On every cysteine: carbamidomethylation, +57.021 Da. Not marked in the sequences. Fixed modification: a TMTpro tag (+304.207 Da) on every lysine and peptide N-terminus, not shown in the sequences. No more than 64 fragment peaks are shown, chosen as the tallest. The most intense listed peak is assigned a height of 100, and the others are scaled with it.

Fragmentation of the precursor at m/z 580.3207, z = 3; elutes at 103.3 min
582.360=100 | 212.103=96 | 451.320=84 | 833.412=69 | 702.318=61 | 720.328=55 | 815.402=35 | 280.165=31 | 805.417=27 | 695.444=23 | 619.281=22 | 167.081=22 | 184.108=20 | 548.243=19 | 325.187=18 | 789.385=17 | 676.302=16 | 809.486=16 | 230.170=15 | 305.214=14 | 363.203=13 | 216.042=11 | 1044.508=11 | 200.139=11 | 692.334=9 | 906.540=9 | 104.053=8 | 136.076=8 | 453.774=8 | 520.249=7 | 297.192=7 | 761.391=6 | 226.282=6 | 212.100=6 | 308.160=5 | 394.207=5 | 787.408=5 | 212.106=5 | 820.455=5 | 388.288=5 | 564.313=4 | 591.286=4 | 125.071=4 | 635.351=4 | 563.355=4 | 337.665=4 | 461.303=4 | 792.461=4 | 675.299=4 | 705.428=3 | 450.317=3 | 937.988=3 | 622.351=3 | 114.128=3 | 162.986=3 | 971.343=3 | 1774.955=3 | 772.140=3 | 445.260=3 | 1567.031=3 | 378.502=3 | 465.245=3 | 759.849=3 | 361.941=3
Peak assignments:
ion	m/z
y1+	451.32
y2+	582.36
y3+	695.44
y4+	809.49
y5+	906.54
y5++	453.77
b1+	548.24
b2+	619.28
b3+	720.33
b4+	833.41
b6+	1044.51
y4-NH3+	792.46
y5-NH3++	445.26
b3-H2O+	702.32
b4-H2O+	815.40
a1+	520.25
a2+	591.29
a3+	692.33
a4+	805.42
internal PN-CO	184.11
internal PN	212.10
internal LPN	325.19
imm M	104.05
imm Y	136.08
imm Y(ph)	216.04
tag ion	305.21
Rank 1: Y(+79.97)ATLPNIMK
Certainty: confident, 99%
Next best: nothing close
Mods: phosphorylation on Y1
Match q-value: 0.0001
Observed mass: 1737.940 Da
Residues whose order the peaks leave open: none

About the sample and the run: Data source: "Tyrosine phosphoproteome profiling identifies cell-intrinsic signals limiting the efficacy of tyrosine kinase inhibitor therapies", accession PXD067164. Biological source: Homo sapiens. Conditions of this sample: material: cultured cancer cells; medium: RPMI-1640 with 10% FBS; extract: phosphotyrosine peptide immunoprecipitation then Fe-NTA enrichment. Digestion enzyme: trypsin. Spectra were acquired by HCD fragmentation; the instrument was Orbitrap Exploris 480.